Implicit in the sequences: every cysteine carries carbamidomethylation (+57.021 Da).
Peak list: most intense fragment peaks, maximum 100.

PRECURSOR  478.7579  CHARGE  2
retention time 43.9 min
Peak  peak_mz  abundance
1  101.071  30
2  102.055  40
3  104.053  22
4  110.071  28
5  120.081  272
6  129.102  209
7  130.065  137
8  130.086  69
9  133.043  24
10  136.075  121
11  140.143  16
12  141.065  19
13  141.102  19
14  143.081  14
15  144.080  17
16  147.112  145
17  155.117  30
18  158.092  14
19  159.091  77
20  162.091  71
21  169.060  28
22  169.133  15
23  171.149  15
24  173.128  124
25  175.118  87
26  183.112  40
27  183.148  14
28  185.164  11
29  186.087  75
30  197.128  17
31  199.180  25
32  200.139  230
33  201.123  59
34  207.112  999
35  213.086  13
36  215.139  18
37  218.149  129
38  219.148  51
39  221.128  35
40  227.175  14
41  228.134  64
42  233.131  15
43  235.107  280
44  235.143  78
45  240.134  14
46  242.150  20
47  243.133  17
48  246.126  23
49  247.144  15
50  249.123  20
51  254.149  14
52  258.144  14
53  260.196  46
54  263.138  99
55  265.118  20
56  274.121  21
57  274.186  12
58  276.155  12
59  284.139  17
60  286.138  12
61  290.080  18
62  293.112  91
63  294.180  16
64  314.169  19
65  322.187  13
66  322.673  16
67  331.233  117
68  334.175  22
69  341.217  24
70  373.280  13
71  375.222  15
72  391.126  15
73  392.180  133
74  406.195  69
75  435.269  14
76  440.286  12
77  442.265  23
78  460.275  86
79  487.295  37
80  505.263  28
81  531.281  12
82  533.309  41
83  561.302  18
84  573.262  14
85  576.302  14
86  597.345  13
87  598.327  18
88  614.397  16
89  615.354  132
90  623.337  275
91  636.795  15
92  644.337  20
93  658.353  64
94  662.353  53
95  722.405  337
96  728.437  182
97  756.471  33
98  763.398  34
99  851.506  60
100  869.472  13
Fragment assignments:
102.06 Imm-E
120.08 Imm-F
129.10 y1-H2O
130.09 y1-NH3
136.08 Imm-Y
147.11 y1
200.14 y2-H2O
201.12 y2-NH3
207.11 a2
215.14 int(EL-CO)
218.15 y2
219.15 int(FV-CO)
235.11 b2
235.14 int(VY-CO)
243.13 int(EL)
247.14 int(FV)
263.14 int(VY)
265.12 int(YE-CO)
293.11 int(YE)
314.17 int(ELA)
331.23 y3
334.18 b3
392.18 int(VYE)
406.20 int(YEL)
442.27 y4-H2O
460.28 y4
505.26 int(VYEL)
623.34 y5
722.41 y6
869.47 y7
Assignment: SFVYELAK
Confidence: firm
Mods: none
Elemental formula: C46H69N9O13
Backbone bonds with an ion: 7 of 7
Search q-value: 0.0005
Protein match: Very-long-chain 3-oxoacyl-CoA reductase-B-like (LOC116298883, A0A6P8I5V7)
Residues: 63-70
Observed mass: 955.501 Da
Order taken from the database: none
Likely interfering peptide: VKEEWTECILK, 3+, precursor 478.92. Ions: y2 260.20, y3 373.28, y4 533.31, y5 662.35, y6 763.40

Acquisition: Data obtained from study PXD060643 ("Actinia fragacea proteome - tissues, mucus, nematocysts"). Sample organism: Actinia fragacea. Conditions of this sample: material: nematocysts; extract: SDT buffer protein extract, trypsin digest. Proteolysis was carried out with trypsin. Instrument: Q Exactive HF.